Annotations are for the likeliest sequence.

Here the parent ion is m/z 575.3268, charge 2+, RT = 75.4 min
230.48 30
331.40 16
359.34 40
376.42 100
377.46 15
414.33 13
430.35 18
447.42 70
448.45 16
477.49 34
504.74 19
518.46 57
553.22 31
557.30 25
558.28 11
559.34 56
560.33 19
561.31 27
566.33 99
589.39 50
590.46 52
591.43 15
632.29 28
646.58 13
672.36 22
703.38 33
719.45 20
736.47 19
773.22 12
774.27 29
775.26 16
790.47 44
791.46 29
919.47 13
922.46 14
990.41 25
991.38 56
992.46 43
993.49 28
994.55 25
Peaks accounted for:
376.42: y1 +K(+229.16)
447.42: y2 +A
518.46: y3 +A
589.39: y4 +A
736.47: y5 +F
922.46: y7 +DA
414.33: b4
561.31: b5 +F
632.29: b6 +A
703.38: b7 +A
774.27: b8 +A
430.35: y2-17
719.45: y5-17
566.33: precursor-18^2
377.46: y1 isotope
448.45: y2 isotope
775.26: b8 isotope
Top hit: VQDAFAAAK(+229.16) - confident
Molecular formula: C49[13C]4H85N12[15N]O15 | Bonds covered: 6 of 8 | Protein match: Large neutral amino acids transporter small subunit 1 (Slc7a5, Q9Z127) | Position in protein: 197-205 | Organism: Mus musculus | Measured neutral mass: 1148.639 Da

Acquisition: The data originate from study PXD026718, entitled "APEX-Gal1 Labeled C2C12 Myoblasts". The sample was taken from Mus musculus. Digestion was done with trypsin. Instrument and fragmentation method: Orbitrap Fusion, CID. Low-resolution MS/MS; allow 0.5 m/z on fragment masses.